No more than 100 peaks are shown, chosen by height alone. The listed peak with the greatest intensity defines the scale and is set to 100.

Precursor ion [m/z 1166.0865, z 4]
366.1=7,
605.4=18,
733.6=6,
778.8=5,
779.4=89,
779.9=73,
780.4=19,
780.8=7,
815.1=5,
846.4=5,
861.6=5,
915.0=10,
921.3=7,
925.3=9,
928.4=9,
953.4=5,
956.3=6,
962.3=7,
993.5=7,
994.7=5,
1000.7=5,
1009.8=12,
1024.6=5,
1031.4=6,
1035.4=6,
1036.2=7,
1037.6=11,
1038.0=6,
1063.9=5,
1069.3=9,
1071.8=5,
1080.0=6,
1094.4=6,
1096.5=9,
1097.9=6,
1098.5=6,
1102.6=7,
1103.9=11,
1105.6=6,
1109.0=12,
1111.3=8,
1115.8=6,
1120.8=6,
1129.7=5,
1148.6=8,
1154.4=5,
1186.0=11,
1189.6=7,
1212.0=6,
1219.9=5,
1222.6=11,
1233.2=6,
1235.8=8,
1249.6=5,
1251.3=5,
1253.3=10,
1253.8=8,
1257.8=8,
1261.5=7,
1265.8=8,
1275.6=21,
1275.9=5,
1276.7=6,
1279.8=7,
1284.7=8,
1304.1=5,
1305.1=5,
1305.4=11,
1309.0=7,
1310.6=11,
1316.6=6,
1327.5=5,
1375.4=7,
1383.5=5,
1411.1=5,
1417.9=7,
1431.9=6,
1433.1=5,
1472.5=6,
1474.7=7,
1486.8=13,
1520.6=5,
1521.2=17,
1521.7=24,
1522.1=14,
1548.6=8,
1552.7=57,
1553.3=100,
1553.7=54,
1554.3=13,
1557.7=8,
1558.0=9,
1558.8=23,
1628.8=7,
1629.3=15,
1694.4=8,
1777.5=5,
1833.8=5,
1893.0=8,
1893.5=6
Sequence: (tmtpro)-SPVSGILFNDEM(ox)DDFSSPSITNQFGVPPSPANFIQPGK(tmtpro) 90%
Modifications: a TMTpro tag on the N-terminus, oxidation on M12 and a TMTpro tag on K38; Calculated monoisotopic mass: 4660.3293 Da; Share of listed intensity explained: 23%; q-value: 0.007; Precursor neutral mass: 4660.317 Da; Stretches of unproven order: S1-F8, N9-V26, P27-S29, P30-N32, P36-K38
Matched peaks:
- y3, 605.4
- y4, 733.6
- y5, 846.4
- y6, 993.5
- y9, 1275.6
- y12++, 779.4
- b8, 1105.6
- b26++, 1553.3
- y9-H2O, 1257.8

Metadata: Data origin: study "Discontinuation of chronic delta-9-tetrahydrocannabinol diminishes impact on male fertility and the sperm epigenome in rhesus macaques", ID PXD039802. The sample was sourced from Macaca mulatta. Sample conditions: run type: fraction series; material: seminal fluid; mixed conditions: pre-THC, moderate THC, heavy THC and post-discontinuation samples plus pooled reference. enzyme=trypsin. Instrument for these spectra: Orbitrap Fusion. Fragment tolerance: 0.5 m/z.